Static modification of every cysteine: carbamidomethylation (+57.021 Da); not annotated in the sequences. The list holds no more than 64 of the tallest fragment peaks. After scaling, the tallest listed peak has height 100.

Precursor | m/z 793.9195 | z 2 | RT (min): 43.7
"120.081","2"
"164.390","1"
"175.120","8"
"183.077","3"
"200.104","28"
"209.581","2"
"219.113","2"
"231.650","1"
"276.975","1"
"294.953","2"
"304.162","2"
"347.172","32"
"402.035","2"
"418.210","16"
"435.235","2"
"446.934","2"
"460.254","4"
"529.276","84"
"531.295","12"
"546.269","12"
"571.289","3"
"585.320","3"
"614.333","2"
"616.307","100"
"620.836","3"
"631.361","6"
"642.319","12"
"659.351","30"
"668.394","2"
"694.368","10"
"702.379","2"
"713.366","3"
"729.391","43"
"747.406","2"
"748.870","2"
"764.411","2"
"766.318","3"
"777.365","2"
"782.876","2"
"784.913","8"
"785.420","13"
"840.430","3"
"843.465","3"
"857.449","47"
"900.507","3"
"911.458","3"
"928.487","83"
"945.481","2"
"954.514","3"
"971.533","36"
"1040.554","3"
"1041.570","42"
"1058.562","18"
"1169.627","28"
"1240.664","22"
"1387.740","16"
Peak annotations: 120.081 (F immonium); 175.120 (y(1)); 183.077 (b(2)-NH3); 200.104 (b(2)); 219.113 (FA internal); 304.162 (y(2)); 347.172 (b(3)); 418.210 (b(4)); 460.254 (FAQL internal); 529.276 (y(4)); 546.269 (b(5)); 585.320 (y(10)^2); 616.307 (y(5)); 620.836 (y(11)^2); 631.361 (a(6)); 659.351 (b(6)); 694.368 (y(12)^2); 713.366 (b(7)-NH3); 729.391 (y(6)); 784.913 (parent-H2O^2); 785.420 (parent-H2O^2+i); 857.449 (y(7)); 911.458 (y(8)-NH3); 928.487 (y(8)); 954.514 (b(9)-NH3); 971.533 (b(9)); 1040.554 (b(10)-H2O); 1041.570 (y(9)); 1058.562 (b(10)); 1169.627 (y(10)); 1240.664 (y(11)); 1387.740 (y(12))
Possible identities:
- AQFAQLAQLSPQER (almost certain)
Mods: none
Calculated mass: 1585.8213 Da
Intensity explained: 91%
Bond coverage: 11 of 13
Protein match: Signal transducer and activator of transcription 5A (STAT5A, P42229)
Location: 184-197
Precursor neutral mass: 1585.824 Da
Order not fixed by the main ion series: A1-Q2, P11-Q12

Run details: The sample under study is from Homo sapiens. The technique used to fragment the peptides was HCD.